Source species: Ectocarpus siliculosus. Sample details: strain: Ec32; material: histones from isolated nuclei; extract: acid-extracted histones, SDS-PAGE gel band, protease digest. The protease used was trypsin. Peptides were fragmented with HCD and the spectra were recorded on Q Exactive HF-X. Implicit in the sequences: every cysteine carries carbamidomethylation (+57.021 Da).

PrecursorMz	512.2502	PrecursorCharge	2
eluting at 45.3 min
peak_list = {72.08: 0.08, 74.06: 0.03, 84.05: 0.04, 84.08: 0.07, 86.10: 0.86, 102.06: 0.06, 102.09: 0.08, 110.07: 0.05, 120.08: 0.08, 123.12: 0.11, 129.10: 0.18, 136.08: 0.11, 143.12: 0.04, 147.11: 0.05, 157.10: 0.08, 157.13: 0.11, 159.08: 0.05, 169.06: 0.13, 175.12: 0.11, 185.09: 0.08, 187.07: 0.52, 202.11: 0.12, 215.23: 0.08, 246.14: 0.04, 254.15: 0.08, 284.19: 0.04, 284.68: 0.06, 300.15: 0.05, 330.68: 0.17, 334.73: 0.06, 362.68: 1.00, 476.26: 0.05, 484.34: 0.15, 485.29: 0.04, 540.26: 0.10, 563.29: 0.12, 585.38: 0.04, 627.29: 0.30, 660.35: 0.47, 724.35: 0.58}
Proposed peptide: EGLPSAM[Oxidation]FR
Certainty: 99%
Competing matches: none found
Modified residues: oxidation on M7
Elemental formula: C44H70N12O14S
Calculated monoisotopic mass: 1022.4855 Da
Mass error: +0.3 ppm
Matched intensity: 75%
Backbone bonds with an ion: 5 of 8
Protein: Translation initiation factor IF-1, chloroplastic (Esi_0094_0058, D7G916)
Protein positions: 72-80
Protein's organism: Ectocarpus siliculosus
Order not shown by the fragments: E1-G2, A6-F8
Fragment annotation:
y1 +R 175.12
y4 +AM[Oxidation]F 540.26
y5 +S 627.29
y6 +P 724.35
y6(2+) 362.68
b2 +EG 187.07
b3 +L 300.15
y4-CH4SO 476.26
y5-CH4SO 563.29
y6-CH4SO 660.35
y6-CH4SO(2+) 330.68
b2-H2O 169.06
a1 102.06
a2 159.08
int PS-CO 157.10
int PS 185.09
immonium E-H2O 84.05
immonium L/I 86.10
immonium F 120.08